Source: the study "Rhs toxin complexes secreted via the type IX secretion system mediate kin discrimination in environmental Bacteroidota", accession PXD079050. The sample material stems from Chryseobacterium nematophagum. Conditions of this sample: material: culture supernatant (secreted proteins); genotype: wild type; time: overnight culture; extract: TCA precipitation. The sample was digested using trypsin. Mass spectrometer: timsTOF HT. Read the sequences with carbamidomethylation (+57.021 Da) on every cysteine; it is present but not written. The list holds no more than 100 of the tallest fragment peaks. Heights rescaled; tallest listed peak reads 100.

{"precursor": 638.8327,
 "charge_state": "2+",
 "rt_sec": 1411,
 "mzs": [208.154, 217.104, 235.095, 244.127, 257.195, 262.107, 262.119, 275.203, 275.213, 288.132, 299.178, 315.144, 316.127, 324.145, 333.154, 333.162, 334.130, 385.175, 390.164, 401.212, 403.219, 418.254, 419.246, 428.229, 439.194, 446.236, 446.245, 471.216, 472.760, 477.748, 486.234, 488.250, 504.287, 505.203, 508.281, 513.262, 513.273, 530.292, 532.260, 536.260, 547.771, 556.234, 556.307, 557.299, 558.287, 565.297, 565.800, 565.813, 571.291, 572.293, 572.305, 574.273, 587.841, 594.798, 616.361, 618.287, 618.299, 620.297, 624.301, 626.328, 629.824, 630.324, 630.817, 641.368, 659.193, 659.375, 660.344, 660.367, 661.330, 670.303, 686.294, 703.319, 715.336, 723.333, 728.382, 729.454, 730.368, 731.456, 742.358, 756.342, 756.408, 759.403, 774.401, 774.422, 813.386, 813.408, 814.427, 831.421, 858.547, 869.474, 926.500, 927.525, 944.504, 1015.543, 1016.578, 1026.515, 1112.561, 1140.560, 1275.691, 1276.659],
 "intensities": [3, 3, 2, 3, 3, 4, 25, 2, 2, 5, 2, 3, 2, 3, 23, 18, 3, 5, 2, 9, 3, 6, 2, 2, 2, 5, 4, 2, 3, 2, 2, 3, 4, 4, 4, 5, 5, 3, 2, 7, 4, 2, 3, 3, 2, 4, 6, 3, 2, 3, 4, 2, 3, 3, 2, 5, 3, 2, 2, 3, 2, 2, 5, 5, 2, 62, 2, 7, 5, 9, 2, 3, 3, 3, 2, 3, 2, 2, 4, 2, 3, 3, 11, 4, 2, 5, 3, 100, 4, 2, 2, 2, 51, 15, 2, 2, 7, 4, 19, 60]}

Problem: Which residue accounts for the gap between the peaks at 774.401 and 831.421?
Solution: Taking the difference yields 57.020, in agreement with glycine (G), residue mass 57.021.

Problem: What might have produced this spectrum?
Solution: FNAIGDPTADKK
Probability correct: 99%

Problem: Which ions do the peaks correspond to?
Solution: {"257.195": "y(2)-H2O", "262.119": "b(2)", "275.213": "y(2)", "315.144": "b(3)-H2O", "316.127": "b(3)-NH3", "333.154": "b(3)", "385.175": "DPTA internal", "428.229": "b(4)-H2O", "446.236": "b(4)", "472.760": "y(9)++", "486.234": "b(5)-NH3", "508.281": "y(10)++", "565.297": "y(11)++", "618.287": "b(6)", "629.824": "precursor-H2O++", "630.324": "precursor-NH3++", "641.368": "y(6)-H2O", "659.375": "y(6)", "715.336": "b(7)", "774.401": "y(7)", "813.408": "y(8)-H2O", "831.421": "y(8)", "926.500": "y(9)-H2O", "944.504": "y(9)", "1015.543": "y(10)", "1112.561": "y(11)-NH3", "1276.659": "precursor"}